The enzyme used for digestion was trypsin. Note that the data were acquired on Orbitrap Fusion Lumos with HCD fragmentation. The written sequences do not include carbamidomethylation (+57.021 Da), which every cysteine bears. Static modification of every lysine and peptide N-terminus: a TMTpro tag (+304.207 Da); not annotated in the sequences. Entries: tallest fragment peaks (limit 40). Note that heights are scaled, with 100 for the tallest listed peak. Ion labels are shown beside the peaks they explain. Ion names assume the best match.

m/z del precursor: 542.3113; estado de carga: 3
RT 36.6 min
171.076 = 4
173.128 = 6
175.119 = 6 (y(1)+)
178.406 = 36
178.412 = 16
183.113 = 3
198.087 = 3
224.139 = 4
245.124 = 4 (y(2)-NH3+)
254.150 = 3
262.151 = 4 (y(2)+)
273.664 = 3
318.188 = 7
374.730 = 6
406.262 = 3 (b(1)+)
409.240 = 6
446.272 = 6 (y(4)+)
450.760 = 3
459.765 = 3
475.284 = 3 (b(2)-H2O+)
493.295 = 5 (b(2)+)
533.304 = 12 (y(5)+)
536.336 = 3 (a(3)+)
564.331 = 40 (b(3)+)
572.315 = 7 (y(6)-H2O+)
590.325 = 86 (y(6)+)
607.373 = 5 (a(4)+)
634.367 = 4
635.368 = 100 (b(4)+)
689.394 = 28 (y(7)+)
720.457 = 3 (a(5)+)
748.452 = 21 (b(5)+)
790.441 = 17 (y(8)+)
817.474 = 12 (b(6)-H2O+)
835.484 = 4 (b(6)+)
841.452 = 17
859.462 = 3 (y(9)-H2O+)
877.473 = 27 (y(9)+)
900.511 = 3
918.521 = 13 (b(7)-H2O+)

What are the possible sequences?
TSAALSTVGSAISR 99%